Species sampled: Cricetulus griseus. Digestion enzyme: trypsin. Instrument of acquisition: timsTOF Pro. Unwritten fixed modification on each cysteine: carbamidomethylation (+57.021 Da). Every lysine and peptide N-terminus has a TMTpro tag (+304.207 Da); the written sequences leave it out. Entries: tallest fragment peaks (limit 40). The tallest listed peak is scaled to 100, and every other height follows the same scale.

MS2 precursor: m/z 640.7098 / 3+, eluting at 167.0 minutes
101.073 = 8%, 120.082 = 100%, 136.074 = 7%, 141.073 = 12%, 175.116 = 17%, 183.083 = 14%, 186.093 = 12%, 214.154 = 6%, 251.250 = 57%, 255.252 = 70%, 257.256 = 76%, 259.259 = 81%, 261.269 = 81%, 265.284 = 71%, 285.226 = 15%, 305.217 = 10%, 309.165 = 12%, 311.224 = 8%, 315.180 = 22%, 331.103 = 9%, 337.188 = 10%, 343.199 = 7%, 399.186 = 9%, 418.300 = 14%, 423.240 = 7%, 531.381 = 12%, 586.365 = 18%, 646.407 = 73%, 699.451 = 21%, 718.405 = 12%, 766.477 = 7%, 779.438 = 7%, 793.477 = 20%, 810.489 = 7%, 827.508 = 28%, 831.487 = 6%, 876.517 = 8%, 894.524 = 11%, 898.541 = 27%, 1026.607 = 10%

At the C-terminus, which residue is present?
R, that is, arginine.

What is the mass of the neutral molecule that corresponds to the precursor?
1919.108 Da = 3 × (m/z − 1.00728).

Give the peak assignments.
120.08: imm(F); 175.12: y1; 418.30: b1; 531.38: b2; 586.37: y5; 646.41: b3; 699.45: y6; 793.48: b4; 810.49: y7-NH3; 827.51: y7; 876.52: b5-H2O; 894.52: b5; 898.54: y8; 1026.61: y9

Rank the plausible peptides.
1. LLDFTQAQLLQGLR	secure, 99%

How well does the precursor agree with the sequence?
theoretical_mz=640.7128; error=-4.6 ppm.